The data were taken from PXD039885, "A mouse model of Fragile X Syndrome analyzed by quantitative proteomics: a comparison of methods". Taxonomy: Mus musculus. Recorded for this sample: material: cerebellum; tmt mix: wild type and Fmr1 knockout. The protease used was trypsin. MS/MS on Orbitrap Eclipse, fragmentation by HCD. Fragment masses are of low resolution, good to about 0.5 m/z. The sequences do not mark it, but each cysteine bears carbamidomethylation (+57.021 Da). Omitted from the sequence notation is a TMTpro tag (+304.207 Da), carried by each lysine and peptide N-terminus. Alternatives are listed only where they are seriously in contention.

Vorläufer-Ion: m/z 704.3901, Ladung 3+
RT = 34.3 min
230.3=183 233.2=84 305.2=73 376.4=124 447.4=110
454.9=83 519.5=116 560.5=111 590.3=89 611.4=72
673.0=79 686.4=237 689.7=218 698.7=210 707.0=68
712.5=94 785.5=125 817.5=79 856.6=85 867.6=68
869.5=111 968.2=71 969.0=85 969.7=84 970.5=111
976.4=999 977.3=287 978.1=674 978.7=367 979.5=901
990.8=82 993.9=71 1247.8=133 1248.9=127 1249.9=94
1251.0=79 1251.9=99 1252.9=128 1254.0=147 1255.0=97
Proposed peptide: AALEQQEEETKAR (0.90)
Modified residues: only the fixed ones; Monoisotopic mass: 2110.1515 Da; Error: -1.5 ppm; Explained intensity: 16%; Backbone bonds with an ion: 8 of 12; Source protein: KN motif and ankyrin repeat domain-containing protein 4 (Kank4, Q6P9J5); Protein positions: 371-383; Order not shown by the fragments: Q6-E7, E9-A12
Peak annotations: 376.4 = b1, 447.4 = b2, 454.9 = y5++, 519.5 = y6++, 560.5 = b3, 689.7 = b4, 698.7 = precursor-H2O+++, 817.5 = b5, 969.0 = b12++